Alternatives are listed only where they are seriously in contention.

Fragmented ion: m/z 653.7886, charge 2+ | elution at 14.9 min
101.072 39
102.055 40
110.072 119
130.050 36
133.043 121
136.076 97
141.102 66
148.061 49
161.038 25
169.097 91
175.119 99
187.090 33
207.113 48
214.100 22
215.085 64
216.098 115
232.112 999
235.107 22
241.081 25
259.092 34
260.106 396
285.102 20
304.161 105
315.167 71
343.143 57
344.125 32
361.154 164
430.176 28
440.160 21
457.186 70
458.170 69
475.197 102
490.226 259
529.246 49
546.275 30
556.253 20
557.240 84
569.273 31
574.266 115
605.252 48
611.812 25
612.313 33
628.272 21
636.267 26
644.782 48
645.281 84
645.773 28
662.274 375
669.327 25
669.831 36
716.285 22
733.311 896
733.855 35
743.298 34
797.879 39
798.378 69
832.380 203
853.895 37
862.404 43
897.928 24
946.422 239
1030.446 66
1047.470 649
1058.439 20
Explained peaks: 175.12: y1 +R, 304.16: y2 +E, 490.23: y4 +GE, 605.25: y5 +N[Deamidated], 662.27: y6 +G, 733.31: y7 +A, 832.38: y8 +V, 946.42: y9 +N, 1047.47: y10 +T, 260.11: b2 +C[Carbamidomethyl]V, 361.15: b3 +T, 475.20: b4 +N, 574.27: b5 +V, 716.29: y7-NH3, 1030.45: y10-NH3, 343.14: b3-H2O, 457.19: b4-H2O, 458.17: b4-NH3, 556.25: b5-H2O, 557.24: b5-NH3, 628.27: b6-NH3, 133.04: a1, 232.11: a2, 546.28: a5, 644.78: precursor-H2O 2+, 216.10: internal-TN, 241.08: internal-EE-H2O, 259.09: internal-EE, 315.17: internal-VTN, 102.06: E immonium
Rank 1: C[Carbamidomethyl]VTNVAGN[Deamidated]GEER
Match confidence: very strong, 99%
Other candidates: nothing close
Modifications: carbamidomethylation on C1 and deamidation on N8
Chemical formula: C50H83N17O22S
Mass error: +0.5 ppm
Matched intensity: 79%
Backbone bonds with an ion: 9 of 11
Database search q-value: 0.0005
Species: Photorhabdus laumondii
Stretches of unproven order: C1-V2, G9-E10

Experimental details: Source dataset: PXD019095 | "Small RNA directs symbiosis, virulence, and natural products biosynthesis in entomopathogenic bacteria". Organism(s): Photorhabdus laumondii. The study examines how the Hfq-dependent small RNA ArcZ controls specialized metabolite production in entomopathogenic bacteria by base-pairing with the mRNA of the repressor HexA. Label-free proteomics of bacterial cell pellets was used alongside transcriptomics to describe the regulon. Digested with trypsin. The instrument in this experiment was Q Exactive.